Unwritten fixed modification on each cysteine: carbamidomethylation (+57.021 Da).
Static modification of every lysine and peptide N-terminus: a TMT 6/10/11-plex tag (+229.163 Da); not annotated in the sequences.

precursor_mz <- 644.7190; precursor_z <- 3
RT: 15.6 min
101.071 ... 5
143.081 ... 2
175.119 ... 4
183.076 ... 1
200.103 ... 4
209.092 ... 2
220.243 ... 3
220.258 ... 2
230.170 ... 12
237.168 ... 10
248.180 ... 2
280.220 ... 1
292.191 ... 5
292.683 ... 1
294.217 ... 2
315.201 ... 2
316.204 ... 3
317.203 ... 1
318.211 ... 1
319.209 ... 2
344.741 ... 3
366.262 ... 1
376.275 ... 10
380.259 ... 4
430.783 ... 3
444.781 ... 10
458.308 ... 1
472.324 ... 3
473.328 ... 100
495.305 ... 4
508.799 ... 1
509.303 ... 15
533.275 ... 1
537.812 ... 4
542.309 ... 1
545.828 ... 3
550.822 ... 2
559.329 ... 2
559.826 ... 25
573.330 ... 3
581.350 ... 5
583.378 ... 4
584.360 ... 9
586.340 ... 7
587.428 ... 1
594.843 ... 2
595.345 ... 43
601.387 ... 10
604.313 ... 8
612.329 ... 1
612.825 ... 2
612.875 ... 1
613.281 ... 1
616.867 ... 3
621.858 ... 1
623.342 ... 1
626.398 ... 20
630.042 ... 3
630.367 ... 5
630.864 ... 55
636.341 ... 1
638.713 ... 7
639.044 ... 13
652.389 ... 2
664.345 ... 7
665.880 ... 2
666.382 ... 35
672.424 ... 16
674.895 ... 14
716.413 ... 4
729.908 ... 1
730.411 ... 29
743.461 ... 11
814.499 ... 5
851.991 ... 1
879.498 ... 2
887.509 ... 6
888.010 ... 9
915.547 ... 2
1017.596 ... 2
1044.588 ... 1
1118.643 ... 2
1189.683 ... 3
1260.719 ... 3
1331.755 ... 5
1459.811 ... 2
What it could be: {"KTAEETAAAQPK": "confident"}
PTMs: only the fixed ones
Formula: C76[13C]12H149N18[15N]3O26
Mass error: +2.9 ppm
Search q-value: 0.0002
Order taken from the database: none
Annotation: immonium Q 101.07 | internal-AA 143.08 | internal-AQ 200.10 | cleaved tag 230.17 | y2^2+ 237.17 | y3-17^2+ 292.68 | b1^2+ 294.22 | b2^2+ 344.74 | y1 376.28 | b3^2+ 380.26 | b4^2+ 444.78 | y2 473.33 | b5^2+ 509.30 | b6-18^2+ 550.82 | b6^2+ 559.83 | y3-18 583.38 | y3-17 584.36 | b7-18^2+ 586.34 | b1 587.43 | b7^2+ 595.35 | y3 601.39 | b8-18^2+ 621.86 | b8^2+ 630.86 | precursor-18^3+ 638.71 | precursor-17^3+ 639.04 | b9^2+ 666.38 | y4 672.42 | b10^2+ 730.41 | y5 743.46 | y6 814.50 | y7 915.55 | b5 1017.60 | y8 1044.59 | b6 1118.64 | b7 1189.68 | b8 1260.72 | b9 1331.76 | b10 1459.81

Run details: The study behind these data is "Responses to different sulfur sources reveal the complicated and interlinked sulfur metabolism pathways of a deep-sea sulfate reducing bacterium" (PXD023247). Organism of origin: Oceanidesulfovibrio marinus. Conditions of this sample: run type: fraction series; strain: CS1; material: cells. Enzyme: trypsin. The spectra come from Q Exactive Plus, and fragmentation was by HCD.